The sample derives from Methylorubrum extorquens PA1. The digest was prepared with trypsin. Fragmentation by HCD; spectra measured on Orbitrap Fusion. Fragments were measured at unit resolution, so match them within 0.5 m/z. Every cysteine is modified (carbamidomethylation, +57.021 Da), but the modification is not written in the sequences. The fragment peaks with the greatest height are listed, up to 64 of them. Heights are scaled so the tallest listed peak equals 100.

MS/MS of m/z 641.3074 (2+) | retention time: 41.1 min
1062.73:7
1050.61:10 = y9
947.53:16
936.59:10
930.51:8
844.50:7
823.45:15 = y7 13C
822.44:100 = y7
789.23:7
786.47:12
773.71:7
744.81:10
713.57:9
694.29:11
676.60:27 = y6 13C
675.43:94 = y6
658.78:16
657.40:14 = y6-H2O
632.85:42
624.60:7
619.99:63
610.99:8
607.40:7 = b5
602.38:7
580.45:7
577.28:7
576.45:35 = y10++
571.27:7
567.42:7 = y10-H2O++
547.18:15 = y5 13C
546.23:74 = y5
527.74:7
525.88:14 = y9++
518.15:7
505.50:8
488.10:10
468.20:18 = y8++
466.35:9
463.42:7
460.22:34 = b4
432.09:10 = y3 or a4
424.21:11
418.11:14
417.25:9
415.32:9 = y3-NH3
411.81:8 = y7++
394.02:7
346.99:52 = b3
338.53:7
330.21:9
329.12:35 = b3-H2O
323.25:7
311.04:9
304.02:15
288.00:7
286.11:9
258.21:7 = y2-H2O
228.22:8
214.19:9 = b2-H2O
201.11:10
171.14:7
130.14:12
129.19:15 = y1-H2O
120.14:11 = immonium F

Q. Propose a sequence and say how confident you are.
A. (carb)-STDLFEGGREK
Assignment confidence: good